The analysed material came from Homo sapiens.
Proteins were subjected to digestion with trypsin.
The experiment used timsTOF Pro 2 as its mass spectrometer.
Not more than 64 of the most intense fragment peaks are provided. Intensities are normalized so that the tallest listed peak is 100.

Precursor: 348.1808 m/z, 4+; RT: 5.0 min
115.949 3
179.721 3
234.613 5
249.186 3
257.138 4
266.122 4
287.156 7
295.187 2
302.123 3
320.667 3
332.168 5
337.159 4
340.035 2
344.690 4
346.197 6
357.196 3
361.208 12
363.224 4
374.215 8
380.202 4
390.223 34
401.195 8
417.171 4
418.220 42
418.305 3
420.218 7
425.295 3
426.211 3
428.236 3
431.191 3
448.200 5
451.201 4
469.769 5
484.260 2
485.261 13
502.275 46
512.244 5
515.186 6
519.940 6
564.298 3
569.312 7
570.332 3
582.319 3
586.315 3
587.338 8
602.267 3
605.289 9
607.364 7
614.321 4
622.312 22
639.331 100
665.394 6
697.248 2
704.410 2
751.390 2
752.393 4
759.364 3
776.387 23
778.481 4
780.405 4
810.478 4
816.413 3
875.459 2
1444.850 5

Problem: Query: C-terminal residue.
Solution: It is arginine (R).

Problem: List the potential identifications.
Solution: RFGGPVHHQAQR
Confidence in the match: probable, 90%

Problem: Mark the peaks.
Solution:
* 374.215 = y_3
* 502.275 = y_4
* 639.331 = y_5
* 776.387 = y_6
* 875.459 = y_7
* 418.220 = b_4
* 484.260 = y_4-H2O
* 622.312 = y_5-NH3
* 759.364 = y_6-NH3
* 401.195 = b_4-NH3
* 390.223 = a_4
* 337.159 = int. HQA

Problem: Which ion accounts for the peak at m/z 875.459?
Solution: Assignment for m/z 875.459: y_7, i.e. the last 7 residues (VHHQAQR), charge 1+.

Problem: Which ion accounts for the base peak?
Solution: m/z 639.331 is y_5: the last 5 residues (HQAQR), charge 1+.

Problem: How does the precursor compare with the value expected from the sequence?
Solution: theoretical_mz=348.1866; error=-16.7 ppm.